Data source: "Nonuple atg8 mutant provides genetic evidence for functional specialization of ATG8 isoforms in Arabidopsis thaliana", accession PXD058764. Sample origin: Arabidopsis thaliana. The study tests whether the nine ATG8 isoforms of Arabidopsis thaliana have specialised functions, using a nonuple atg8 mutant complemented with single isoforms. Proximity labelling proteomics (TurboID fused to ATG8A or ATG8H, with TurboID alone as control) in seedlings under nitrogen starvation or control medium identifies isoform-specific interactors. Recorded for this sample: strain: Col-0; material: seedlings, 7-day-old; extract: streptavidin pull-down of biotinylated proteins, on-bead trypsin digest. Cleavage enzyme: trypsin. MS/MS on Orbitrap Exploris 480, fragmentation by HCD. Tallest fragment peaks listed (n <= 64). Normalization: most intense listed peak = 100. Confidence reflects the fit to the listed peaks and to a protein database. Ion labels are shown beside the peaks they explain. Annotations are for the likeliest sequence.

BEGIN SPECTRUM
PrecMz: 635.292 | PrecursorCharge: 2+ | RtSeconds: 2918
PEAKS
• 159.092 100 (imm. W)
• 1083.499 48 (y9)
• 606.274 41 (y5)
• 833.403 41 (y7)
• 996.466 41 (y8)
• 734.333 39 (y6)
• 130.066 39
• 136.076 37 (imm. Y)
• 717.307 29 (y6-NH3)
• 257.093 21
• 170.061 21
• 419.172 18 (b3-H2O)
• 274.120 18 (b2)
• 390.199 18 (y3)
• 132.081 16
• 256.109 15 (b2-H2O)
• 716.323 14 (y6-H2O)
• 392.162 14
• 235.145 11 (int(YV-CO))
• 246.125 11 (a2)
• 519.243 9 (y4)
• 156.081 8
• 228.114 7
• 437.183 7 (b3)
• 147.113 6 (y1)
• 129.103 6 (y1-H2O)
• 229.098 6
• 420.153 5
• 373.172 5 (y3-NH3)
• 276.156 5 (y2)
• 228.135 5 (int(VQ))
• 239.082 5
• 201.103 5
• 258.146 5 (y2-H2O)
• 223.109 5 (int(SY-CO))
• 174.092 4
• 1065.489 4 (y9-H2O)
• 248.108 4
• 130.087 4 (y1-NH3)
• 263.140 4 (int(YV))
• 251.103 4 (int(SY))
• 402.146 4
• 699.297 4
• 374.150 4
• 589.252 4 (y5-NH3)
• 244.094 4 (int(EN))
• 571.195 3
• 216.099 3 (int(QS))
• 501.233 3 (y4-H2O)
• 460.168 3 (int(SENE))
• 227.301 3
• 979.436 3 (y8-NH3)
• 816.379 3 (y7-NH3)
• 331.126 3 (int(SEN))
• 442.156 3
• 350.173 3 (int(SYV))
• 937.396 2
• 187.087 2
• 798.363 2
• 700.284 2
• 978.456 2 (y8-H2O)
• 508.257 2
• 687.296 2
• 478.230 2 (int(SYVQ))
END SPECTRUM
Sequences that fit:
* WSYVQSENEK (99%)
Chemical formula: C56H80N14O20
Bond coverage: 9 of 9
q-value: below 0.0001